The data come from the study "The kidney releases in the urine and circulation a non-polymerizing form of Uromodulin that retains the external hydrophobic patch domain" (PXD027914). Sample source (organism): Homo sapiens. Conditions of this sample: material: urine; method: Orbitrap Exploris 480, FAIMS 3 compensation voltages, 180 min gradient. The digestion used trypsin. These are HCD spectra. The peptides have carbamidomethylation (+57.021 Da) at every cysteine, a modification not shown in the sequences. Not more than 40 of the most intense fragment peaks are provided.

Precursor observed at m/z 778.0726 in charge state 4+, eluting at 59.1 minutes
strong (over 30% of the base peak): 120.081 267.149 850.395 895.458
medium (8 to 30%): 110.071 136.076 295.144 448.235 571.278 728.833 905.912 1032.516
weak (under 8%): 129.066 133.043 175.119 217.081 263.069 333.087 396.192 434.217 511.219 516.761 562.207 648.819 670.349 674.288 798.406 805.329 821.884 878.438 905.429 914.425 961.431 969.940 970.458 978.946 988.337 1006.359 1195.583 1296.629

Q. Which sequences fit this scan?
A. FFTDYGCDM(+15.99)EQGSVCTYHPGAVHCVR
Estimated confidence: secure

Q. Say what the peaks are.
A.
175.119	y1 +R
434.217	y3 +CV
571.278	y4 +H
670.349	y5 +V
798.406	y7 +GA
895.458	y8 +P
448.235	y8^2
1032.516	y9 +H
516.761	y9^2
1195.583	y10 +Y
1296.629	y11 +T
648.819	y11^2
728.833	y12^2 +C
821.884	y14^2 +SV
850.395	y15^2 +G
914.425	y16^2 +Q
978.946	y17^2 +E
295.144	b2 +FF
396.192	b3 +T
511.219	b4 +D
674.288	b5 +Y
1006.359	b8 +GCD
878.438	y8-NH3
905.912	y16-NH3^2
969.940	y17-H2O^2
267.149	a2
129.066	int GA
217.081	int TD
263.069	int DM(+15.99)
333.087	int GCD
562.207	int CTYH
110.071	immonium H
120.081	immonium F
133.043	immonium C(cam)
136.076	immonium Y